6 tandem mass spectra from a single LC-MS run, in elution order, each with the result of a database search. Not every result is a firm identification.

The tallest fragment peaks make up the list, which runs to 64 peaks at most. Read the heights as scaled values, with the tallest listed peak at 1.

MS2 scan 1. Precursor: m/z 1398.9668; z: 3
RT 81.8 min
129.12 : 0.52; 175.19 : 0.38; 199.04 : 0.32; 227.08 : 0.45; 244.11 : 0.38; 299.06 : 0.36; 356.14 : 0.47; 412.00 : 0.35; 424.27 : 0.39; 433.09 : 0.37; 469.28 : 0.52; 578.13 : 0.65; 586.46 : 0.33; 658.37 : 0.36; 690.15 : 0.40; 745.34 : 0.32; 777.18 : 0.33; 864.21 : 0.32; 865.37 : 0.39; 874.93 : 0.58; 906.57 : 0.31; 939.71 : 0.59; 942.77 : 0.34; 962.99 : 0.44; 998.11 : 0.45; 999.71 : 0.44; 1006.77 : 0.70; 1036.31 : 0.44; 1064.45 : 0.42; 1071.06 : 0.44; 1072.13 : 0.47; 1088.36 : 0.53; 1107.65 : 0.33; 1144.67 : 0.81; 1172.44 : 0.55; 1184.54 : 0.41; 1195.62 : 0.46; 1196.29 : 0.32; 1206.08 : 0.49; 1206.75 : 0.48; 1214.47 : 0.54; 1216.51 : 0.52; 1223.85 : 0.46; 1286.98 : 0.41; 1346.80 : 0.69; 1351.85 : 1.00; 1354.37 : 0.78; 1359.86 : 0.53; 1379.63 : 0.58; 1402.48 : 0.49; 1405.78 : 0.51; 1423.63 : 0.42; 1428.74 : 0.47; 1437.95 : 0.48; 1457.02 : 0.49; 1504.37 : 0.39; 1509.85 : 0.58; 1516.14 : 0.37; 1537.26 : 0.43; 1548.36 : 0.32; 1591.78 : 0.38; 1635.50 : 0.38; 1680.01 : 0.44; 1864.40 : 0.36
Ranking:
1. LNQLSNQVDNLRLADNDSDGSPMDSDGEELSSSISEWR via the M+1 peak (prob. 80%)
Assignments:
129.12 : 0.52 = unassigned; 175.19 : 0.38 = y1; 199.04 : 0.32 = unassigned; 227.08 : 0.45 = unassigned; 244.11 : 0.38 = unassigned; 299.06 : 0.36 = unassigned; 356.14 : 0.47 = b3; 412.00 : 0.35 = unassigned; 424.27 : 0.39 = unassigned; 433.09 : 0.37 = unassigned; 469.28 : 0.52 = b4; 578.13 : 0.65 = unassigned; 586.46 : 0.33 = unassigned; 658.37 : 0.36 = unassigned; 690.15 : 0.40 = y5; 745.34 : 0.32 = unassigned; 777.18 : 0.33 = y6; 864.21 : 0.32 = y7; 865.37 : 0.39 = unassigned; 874.93 : 0.58 = unassigned; 906.57 : 0.31 = unassigned; 939.71 : 0.59 = unassigned; 942.77 : 0.34 = unassigned; 962.99 : 0.44 = unassigned; 998.11 : 0.45 = unassigned; 999.71 : 0.44 = unassigned; 1006.77 : 0.70 = unassigned; 1036.31 : 0.44 = unassigned; 1064.45 : 0.42 = y9; 1071.06 : 0.44 = unassigned; 1072.13 : 0.47 = unassigned; 1088.36 : 0.53 = unassigned; 1107.65 : 0.33 = unassigned; 1144.67 : 0.81 = unassigned; 1172.44 : 0.55 = unassigned; 1184.54 : 0.41 = unassigned; 1195.62 : 0.46 = unassigned; 1196.29 : 0.32 = unassigned; 1206.08 : 0.49 = unassigned; 1206.75 : 0.48 = unassigned; 1214.47 : 0.54 = unassigned; 1216.51 : 0.52 = unassigned; 1223.85 : 0.46 = unassigned; 1286.98 : 0.41 = unassigned; 1346.80 : 0.69 = unassigned; 1351.85 : 1.00 = unassigned; 1354.37 : 0.78 = unassigned; 1359.86 : 0.53 = unassigned; 1379.63 : 0.58 = y12; 1402.48 : 0.49 = unassigned; 1405.78 : 0.51 = unassigned; 1423.63 : 0.42 = unassigned; 1428.74 : 0.47 = unassigned; 1437.95 : 0.48 = unassigned; 1457.02 : 0.49 = unassigned; 1504.37 : 0.39 = unassigned; 1509.85 : 0.58 = unassigned; 1516.14 : 0.37 = unassigned; 1537.26 : 0.43 = unassigned; 1548.36 : 0.32 = unassigned; 1591.78 : 0.38 = y29 2+; 1635.50 : 0.38 = unassigned; 1680.01 : 0.44 = unassigned; 1864.40 : 0.36 = unassigned

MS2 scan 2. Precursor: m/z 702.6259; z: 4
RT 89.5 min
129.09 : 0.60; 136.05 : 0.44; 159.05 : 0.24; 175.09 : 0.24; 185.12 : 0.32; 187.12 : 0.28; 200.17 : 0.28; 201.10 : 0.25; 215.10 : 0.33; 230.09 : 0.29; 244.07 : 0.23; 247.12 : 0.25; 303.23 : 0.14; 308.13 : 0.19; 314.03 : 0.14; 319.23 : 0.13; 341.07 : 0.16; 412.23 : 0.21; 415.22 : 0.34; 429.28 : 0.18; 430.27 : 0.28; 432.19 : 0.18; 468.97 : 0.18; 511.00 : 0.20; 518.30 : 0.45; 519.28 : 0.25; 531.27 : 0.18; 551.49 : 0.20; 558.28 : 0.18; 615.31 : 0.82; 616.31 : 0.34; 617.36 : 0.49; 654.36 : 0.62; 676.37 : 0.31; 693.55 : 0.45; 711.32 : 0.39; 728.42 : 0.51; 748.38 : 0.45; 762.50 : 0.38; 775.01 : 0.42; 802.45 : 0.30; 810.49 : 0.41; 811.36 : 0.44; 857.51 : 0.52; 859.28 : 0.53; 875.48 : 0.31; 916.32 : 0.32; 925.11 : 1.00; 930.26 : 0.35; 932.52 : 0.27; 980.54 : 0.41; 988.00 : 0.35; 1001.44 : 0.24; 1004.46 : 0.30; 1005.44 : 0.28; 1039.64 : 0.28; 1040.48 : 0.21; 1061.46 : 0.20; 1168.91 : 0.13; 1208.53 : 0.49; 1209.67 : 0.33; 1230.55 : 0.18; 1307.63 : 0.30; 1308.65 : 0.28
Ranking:
1. KAMVQGITQNNAQITFEALMSNLRK via the M+1 peak (prob. 95%)
Mods: none
Theoretical neutral mass: 2805.4630 Da
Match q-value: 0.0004
Assignments:
129.09 : 0.60 = y1-H2O; 136.05 : 0.44 = unassigned; 159.05 : 0.24 = unassigned; 175.09 : 0.24 = unassigned; 185.12 : 0.32 = unassigned; 187.12 : 0.28 = unassigned; 200.17 : 0.28 = b2; 201.10 : 0.25 = unassigned; 215.10 : 0.33 = unassigned; 230.09 : 0.29 = unassigned; 244.07 : 0.23 = unassigned; 247.12 : 0.25 = unassigned; 303.23 : 0.14 = y2; 308.13 : 0.19 = b6 2+; 314.03 : 0.14 = unassigned; 319.23 : 0.13 = unassigned; 341.07 : 0.16 = unassigned; 412.23 : 0.21 = b4-H2O; 415.22 : 0.34 = b8 2+; 429.28 : 0.18 = unassigned; 430.27 : 0.28 = b4; 432.19 : 0.18 = unassigned; 468.97 : 0.18 = unassigned; 511.00 : 0.20 = unassigned; 518.30 : 0.45 = unassigned; 519.28 : 0.25 = unassigned; 531.27 : 0.18 = y9 2+; 551.49 : 0.20 = unassigned; 558.28 : 0.18 = b5; 615.31 : 0.82 = b6; 616.31 : 0.34 = b6 isotope; 617.36 : 0.49 = y5; 654.36 : 0.62 = unassigned; 676.37 : 0.31 = unassigned; 693.55 : 0.45 = unassigned; 711.32 : 0.39 = unassigned; 728.42 : 0.51 = b7; 748.38 : 0.45 = y6; 762.50 : 0.38 = unassigned; 775.01 : 0.42 = unassigned; 802.45 : 0.30 = unassigned; 810.49 : 0.41 = unassigned; 811.36 : 0.44 = y14 2+; 857.51 : 0.52 = unassigned; 859.28 : 0.53 = unassigned; 875.48 : 0.31 = unassigned; 916.32 : 0.32 = unassigned; 925.11 : 1.00 = unassigned; 930.26 : 0.35 = unassigned; 932.52 : 0.27 = y8; 980.54 : 0.41 = unassigned; 988.00 : 0.35 = unassigned; 1001.44 : 0.24 = unassigned; 1004.46 : 0.30 = unassigned; 1005.44 : 0.28 = unassigned; 1039.64 : 0.28 = unassigned; 1040.48 : 0.21 = unassigned; 1061.46 : 0.20 = y9; 1168.91 : 0.13 = unassigned; 1208.53 : 0.49 = y10; 1209.67 : 0.33 = y10 isotope; 1230.55 : 0.18 = unassigned; 1307.63 : 0.30 = unassigned; 1308.65 : 0.28 = unassigned

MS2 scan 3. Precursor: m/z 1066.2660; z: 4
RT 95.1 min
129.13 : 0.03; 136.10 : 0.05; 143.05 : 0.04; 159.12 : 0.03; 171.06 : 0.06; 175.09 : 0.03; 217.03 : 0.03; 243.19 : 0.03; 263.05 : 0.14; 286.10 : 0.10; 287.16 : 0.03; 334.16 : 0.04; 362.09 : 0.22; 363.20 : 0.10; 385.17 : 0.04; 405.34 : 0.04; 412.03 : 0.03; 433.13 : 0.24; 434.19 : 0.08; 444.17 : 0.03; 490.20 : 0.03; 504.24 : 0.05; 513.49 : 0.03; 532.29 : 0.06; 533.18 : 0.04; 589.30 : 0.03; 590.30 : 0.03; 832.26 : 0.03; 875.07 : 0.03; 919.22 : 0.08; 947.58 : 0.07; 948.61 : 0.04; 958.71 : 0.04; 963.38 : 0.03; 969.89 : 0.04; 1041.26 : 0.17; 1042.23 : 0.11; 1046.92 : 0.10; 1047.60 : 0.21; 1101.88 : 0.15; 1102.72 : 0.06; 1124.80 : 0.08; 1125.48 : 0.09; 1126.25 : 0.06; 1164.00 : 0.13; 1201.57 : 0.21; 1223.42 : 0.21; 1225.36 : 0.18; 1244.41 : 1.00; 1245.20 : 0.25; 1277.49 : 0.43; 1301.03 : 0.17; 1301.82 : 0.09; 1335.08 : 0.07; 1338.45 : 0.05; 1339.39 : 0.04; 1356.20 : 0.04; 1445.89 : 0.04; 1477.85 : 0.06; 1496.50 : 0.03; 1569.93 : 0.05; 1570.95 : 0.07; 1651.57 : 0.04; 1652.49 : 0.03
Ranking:
1. FDVAVGANDAYGQYDENLVQRVPKDVFM[Oxidation]GVDELQVGMR via the M+1 peak (prob. 75%)
2. FDVAVGANDAYGQYDEN[Deamidated]LVQRVPKDVFM[Oxidation]GVDELQVGMR (prob. 5%)
Either deamidation, or the instrument picked a heavier isotope.
Assignments under the best match:
129.13 : 0.03 = unassigned; 136.10 : 0.05 = imm(Y); 143.05 : 0.04 = unassigned; 159.12 : 0.03 = unassigned; 171.06 : 0.06 = unassigned; 175.09 : 0.03 = y1; 217.03 : 0.03 = unassigned; 243.19 : 0.03 = unassigned; 263.05 : 0.14 = b2; 286.10 : 0.10 = unassigned; 287.16 : 0.03 = unassigned; 334.16 : 0.04 = a3; 362.09 : 0.22 = b3; 363.20 : 0.10 = unassigned; 385.17 : 0.04 = unassigned; 405.34 : 0.04 = unassigned; 412.03 : 0.03 = unassigned; 433.13 : 0.24 = b4; 434.19 : 0.08 = b4 isotope; 444.17 : 0.03 = y4-H2O; 490.20 : 0.03 = unassigned; 504.24 : 0.05 = a5; 513.49 : 0.03 = unassigned; 532.29 : 0.06 = b5; 533.18 : 0.04 = unassigned; 589.30 : 0.03 = b6; 590.30 : 0.03 = y5; 832.26 : 0.03 = y7; 875.07 : 0.03 = unassigned; 919.22 : 0.08 = y16 2+; 947.58 : 0.07 = y8; 948.61 : 0.04 = y8 isotope; 958.71 : 0.04 = unassigned; 963.38 : 0.03 = unassigned; 969.89 : 0.04 = unassigned; 1041.26 : 0.17 = y27-H2O 3+ or y27-NH3 3+; 1042.23 : 0.11 = unassigned; 1046.92 : 0.10 = y27 3+ or y18 2+; 1047.60 : 0.21 = unassigned; 1101.88 : 0.15 = unassigned; 1102.72 : 0.06 = unassigned; 1124.80 : 0.08 = unassigned; 1125.48 : 0.09 = unassigned; 1126.25 : 0.06 = unassigned; 1164.00 : 0.13 = b21 2+; 1201.57 : 0.21 = y31 3+; 1223.42 : 0.21 = unassigned; 1225.36 : 0.18 = unassigned; 1244.41 : 1.00 = y33 3+; 1245.20 : 0.25 = unassigned; 1277.49 : 0.43 = unassigned; 1301.03 : 0.17 = y35 3+; 1301.82 : 0.09 = unassigned; 1335.08 : 0.07 = unassigned; 1338.45 : 0.05 = y23 2+; 1339.39 : 0.04 = unassigned; 1356.20 : 0.04 = unassigned; 1445.89 : 0.04 = unassigned; 1477.85 : 0.06 = unassigned; 1496.50 : 0.03 = unassigned; 1569.93 : 0.05 = y27 2+; 1570.95 : 0.07 = unassigned; 1651.57 : 0.04 = y28 2+; 1652.49 : 0.03 = unassigned

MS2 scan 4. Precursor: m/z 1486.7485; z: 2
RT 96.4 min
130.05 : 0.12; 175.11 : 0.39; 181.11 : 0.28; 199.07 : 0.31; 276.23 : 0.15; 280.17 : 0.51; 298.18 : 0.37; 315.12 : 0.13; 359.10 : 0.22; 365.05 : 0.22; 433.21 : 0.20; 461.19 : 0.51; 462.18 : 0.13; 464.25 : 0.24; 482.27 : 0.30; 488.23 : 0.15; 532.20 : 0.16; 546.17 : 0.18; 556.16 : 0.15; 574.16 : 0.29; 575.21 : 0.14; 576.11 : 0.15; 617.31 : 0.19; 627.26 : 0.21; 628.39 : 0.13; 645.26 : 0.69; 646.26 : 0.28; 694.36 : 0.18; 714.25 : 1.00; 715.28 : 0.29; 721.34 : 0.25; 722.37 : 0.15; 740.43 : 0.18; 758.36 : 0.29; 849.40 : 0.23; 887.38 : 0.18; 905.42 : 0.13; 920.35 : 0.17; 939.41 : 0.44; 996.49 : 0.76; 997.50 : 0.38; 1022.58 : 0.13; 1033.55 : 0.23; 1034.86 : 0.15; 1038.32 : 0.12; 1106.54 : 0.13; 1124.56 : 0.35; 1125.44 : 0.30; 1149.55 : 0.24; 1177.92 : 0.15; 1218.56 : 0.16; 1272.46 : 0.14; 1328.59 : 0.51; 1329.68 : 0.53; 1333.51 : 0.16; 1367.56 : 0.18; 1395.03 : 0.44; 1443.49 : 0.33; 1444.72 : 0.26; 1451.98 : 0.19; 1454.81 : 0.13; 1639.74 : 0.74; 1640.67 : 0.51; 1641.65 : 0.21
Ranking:
1. AIPTVYLFQN[Deamidated]GQPVDGFQGPQPEEAIR (prob. 55%)
2. AIPTVYLFQNGQPVDGFQGPQPEEAIR via the M+1 peak (prob. 25%)
3. AIPTVYLFQNGQ[Deamidated]PVDGFQGPQPEEAIR (prob. 10%)
Assignments under the best match:
130.05 : 0.12 = unassigned; 175.11 : 0.39 = y1; 181.11 : 0.28 = unassigned; 199.07 : 0.31 = unassigned; 276.23 : 0.15 = unassigned; 280.17 : 0.51 = unassigned; 298.18 : 0.37 = unassigned; 315.12 : 0.13 = unassigned; 359.10 : 0.22 = y3; 365.05 : 0.22 = b4-H2O; 433.21 : 0.20 = unassigned; 461.19 : 0.51 = unassigned; 462.18 : 0.13 = unassigned; 464.25 : 0.24 = b5-H2O; 482.27 : 0.30 = b5; 488.23 : 0.15 = y4; 532.20 : 0.16 = unassigned; 546.17 : 0.18 = unassigned; 556.16 : 0.15 = unassigned; 574.16 : 0.29 = unassigned; 575.21 : 0.14 = unassigned; 576.11 : 0.15 = unassigned; 617.31 : 0.19 = y5 or a6; 627.26 : 0.21 = b6-H2O; 628.39 : 0.13 = unassigned; 645.26 : 0.69 = b6; 646.26 : 0.28 = b6 isotope; 694.36 : 0.18 = unassigned; 714.25 : 1.00 = y6; 715.28 : 0.29 = y6 isotope; 721.34 : 0.25 = unassigned; 722.37 : 0.15 = unassigned; 740.43 : 0.18 = b7-H2O; 758.36 : 0.29 = b7; 849.40 : 0.23 = unassigned; 887.38 : 0.18 = b8-H2O; 905.42 : 0.13 = b8; 920.35 : 0.17 = unassigned; 939.41 : 0.44 = y8; 996.49 : 0.76 = y9; 997.50 : 0.38 = y9 isotope; 1022.58 : 0.13 = unassigned; 1033.55 : 0.23 = b9; 1034.86 : 0.15 = unassigned; 1038.32 : 0.12 = unassigned; 1106.54 : 0.13 = y10-H2O; 1124.56 : 0.35 = y10; 1125.44 : 0.30 = y10 isotope; 1149.55 : 0.24 = unassigned; 1177.92 : 0.15 = unassigned; 1218.56 : 0.16 = unassigned; 1272.46 : 0.14 = unassigned; 1328.59 : 0.51 = y12; 1329.68 : 0.53 = y12 isotope; 1333.51 : 0.16 = b12; 1367.56 : 0.18 = unassigned; 1395.03 : 0.44 = y25 2+; 1443.49 : 0.33 = y13; 1444.72 : 0.26 = unassigned; 1451.98 : 0.19 = unassigned; 1454.81 : 0.13 = unassigned; 1639.74 : 0.74 = y15; 1640.67 : 0.51 = y15 isotope; 1641.65 : 0.21 = unassigned

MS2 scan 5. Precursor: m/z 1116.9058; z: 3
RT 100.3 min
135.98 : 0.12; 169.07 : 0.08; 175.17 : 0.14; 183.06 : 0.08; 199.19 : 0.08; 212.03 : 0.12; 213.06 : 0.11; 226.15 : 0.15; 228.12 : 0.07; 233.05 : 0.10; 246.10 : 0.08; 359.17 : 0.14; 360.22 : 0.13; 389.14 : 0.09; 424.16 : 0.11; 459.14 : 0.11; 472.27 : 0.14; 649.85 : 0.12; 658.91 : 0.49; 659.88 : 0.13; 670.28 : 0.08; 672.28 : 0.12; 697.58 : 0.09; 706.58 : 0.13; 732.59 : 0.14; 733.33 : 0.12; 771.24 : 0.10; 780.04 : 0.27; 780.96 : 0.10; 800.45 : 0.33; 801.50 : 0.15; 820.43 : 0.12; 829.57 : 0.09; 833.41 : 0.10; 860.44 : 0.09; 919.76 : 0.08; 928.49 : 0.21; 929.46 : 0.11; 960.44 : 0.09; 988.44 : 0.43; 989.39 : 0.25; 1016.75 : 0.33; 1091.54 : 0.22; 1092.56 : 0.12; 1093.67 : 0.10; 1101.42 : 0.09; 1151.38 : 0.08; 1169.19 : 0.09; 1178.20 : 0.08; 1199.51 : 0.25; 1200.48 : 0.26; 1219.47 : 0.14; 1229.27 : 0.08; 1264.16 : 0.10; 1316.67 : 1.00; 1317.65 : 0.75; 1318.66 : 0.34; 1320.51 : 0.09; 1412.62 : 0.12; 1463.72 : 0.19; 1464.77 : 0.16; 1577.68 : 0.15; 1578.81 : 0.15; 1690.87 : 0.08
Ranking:
1. FLDEK[Carbamyl]GQQPNPDFVLNFPQYQGASILLAR (prob. 50%)
2. [Carbamyl]-FLDEKGQQPNPDFVLNFPQYQGASILLAR (prob. 25%)
The doubt is over which residue is modified.
Assignments under the best match:
135.98 : 0.12 = imm(Y); 169.07 : 0.08 = unassigned; 175.17 : 0.14 = y1; 183.06 : 0.08 = unassigned; 199.19 : 0.08 = unassigned; 212.03 : 0.12 = unassigned; 213.06 : 0.11 = unassigned; 226.15 : 0.15 = unassigned; 228.12 : 0.07 = y2-H2O; 233.05 : 0.10 = a2; 246.10 : 0.08 = y2; 359.17 : 0.14 = y3; 360.22 : 0.13 = unassigned; 389.14 : 0.09 = unassigned; 424.16 : 0.11 = unassigned; 459.14 : 0.11 = unassigned; 472.27 : 0.14 = y4; 649.85 : 0.12 = unassigned; 658.91 : 0.49 = y12 2+; 659.88 : 0.13 = unassigned; 670.28 : 0.08 = unassigned; 672.28 : 0.12 = y6; 697.58 : 0.09 = unassigned; 706.58 : 0.13 = unassigned; 732.59 : 0.14 = y13 2+; 733.33 : 0.12 = b6; 771.24 : 0.10 = unassigned; 780.04 : 0.27 = unassigned; 780.96 : 0.10 = unassigned; 800.45 : 0.33 = y8; 801.50 : 0.15 = y8 isotope; 820.43 : 0.12 = unassigned; 829.57 : 0.09 = unassigned; 833.41 : 0.10 = unassigned; 860.44 : 0.09 = unassigned; 919.76 : 0.08 = unassigned; 928.49 : 0.21 = y9; 929.46 : 0.11 = y9 isotope; 960.44 : 0.09 = unassigned; 988.44 : 0.43 = unassigned; 989.39 : 0.25 = unassigned; 1016.75 : 0.33 = b17 2+; 1091.54 : 0.22 = y10; 1092.56 : 0.12 = y10 isotope; 1093.67 : 0.10 = unassigned; 1101.42 : 0.09 = unassigned; 1151.38 : 0.08 = unassigned; 1169.19 : 0.09 = unassigned; 1178.20 : 0.08 = unassigned; 1199.51 : 0.25 = unassigned; 1200.48 : 0.26 = b10; 1219.47 : 0.14 = y11; 1229.27 : 0.08 = unassigned; 1264.16 : 0.10 = unassigned; 1316.67 : 1.00 = y12; 1317.65 : 0.75 = y12 isotope; 1318.66 : 0.34 = unassigned; 1320.51 : 0.09 = unassigned; 1412.62 : 0.12 = b12; 1463.72 : 0.19 = y13; 1464.77 : 0.16 = y13 isotope; 1577.68 : 0.15 = y14; 1578.81 : 0.15 = y14 isotope; 1690.87 : 0.08 = y15

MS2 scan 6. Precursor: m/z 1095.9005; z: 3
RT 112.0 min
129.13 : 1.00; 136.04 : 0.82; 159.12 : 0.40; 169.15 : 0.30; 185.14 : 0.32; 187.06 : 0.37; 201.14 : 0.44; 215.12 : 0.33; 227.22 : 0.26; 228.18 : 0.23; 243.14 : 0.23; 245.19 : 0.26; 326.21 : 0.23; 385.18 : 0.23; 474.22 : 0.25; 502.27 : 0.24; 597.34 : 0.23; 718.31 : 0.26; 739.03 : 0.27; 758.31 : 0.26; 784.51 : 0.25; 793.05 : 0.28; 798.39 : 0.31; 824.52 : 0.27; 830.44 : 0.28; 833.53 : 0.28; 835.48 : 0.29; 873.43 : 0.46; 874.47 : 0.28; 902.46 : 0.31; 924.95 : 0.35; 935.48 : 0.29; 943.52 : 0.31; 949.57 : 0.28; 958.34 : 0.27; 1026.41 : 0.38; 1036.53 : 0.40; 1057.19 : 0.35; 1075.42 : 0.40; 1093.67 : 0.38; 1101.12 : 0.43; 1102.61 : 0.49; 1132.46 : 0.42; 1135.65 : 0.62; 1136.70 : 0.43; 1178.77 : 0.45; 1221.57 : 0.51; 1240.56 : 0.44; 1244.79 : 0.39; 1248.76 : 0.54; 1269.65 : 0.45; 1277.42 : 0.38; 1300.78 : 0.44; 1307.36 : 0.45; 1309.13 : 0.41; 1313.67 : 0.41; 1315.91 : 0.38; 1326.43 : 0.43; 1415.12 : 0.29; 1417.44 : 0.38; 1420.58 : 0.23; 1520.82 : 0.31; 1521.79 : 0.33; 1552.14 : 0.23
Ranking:
1. GLWEFRLAEGEEFTVGQSISVELFADVKK via the M+1 peak (prob. 85%)
Mods: none
Theoretical neutral mass: 3283.6765 Da
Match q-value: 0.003
Assignments:
129.13 : 1.00 = y1-H2O; 136.04 : 0.82 = unassigned; 159.12 : 0.40 = imm(W); 169.15 : 0.30 = unassigned; 185.14 : 0.32 = unassigned; 187.06 : 0.37 = unassigned; 201.14 : 0.44 = unassigned; 215.12 : 0.33 = unassigned; 227.22 : 0.26 = unassigned; 228.18 : 0.23 = unassigned; 243.14 : 0.23 = unassigned; 245.19 : 0.26 = y4 2+; 326.21 : 0.23 = unassigned; 385.18 : 0.23 = unassigned; 474.22 : 0.25 = unassigned; 502.27 : 0.24 = unassigned; 597.34 : 0.23 = unassigned; 718.31 : 0.26 = unassigned; 739.03 : 0.27 = unassigned; 758.31 : 0.26 = unassigned; 784.51 : 0.25 = unassigned; 793.05 : 0.28 = unassigned; 798.39 : 0.31 = unassigned; 824.52 : 0.27 = b14-H2O 2+; 830.44 : 0.28 = unassigned; 833.53 : 0.28 = b14 2+; 835.48 : 0.29 = unassigned; 873.43 : 0.46 = unassigned; 874.47 : 0.28 = unassigned; 902.46 : 0.31 = b7; 924.95 : 0.35 = unassigned; 935.48 : 0.29 = unassigned; 943.52 : 0.31 = unassigned; 949.57 : 0.28 = y8; 958.34 : 0.27 = unassigned; 1026.41 : 0.38 = unassigned; 1036.53 : 0.40 = unassigned; 1057.19 : 0.35 = unassigned; 1075.42 : 0.40 = b19 2+; 1093.67 : 0.38 = unassigned; 1101.12 : 0.43 = unassigned; 1102.61 : 0.49 = b9; 1132.46 : 0.42 = unassigned; 1135.65 : 0.62 = y10; 1136.70 : 0.43 = y10 isotope; 1178.77 : 0.45 = unassigned; 1221.57 : 0.51 = unassigned; 1240.56 : 0.44 = unassigned; 1244.79 : 0.39 = unassigned; 1248.76 : 0.54 = y11; 1269.65 : 0.45 = unassigned; 1277.42 : 0.38 = unassigned; 1300.78 : 0.44 = unassigned; 1307.36 : 0.45 = unassigned; 1309.13 : 0.41 = unassigned; 1313.67 : 0.41 = unassigned; 1315.91 : 0.38 = unassigned; 1326.43 : 0.43 = unassigned; 1415.12 : 0.29 = unassigned; 1417.44 : 0.38 = unassigned; 1420.58 : 0.23 = unassigned; 1520.82 : 0.31 = y14; 1521.79 : 0.33 = y14 isotope; 1552.14 : 0.23 = unassigned

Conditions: Cleavage enzyme: trypsin. Run on Orbitrap Fusion, fragmented with HCD. Expect fragment mass errors of up to 0.5 m/z.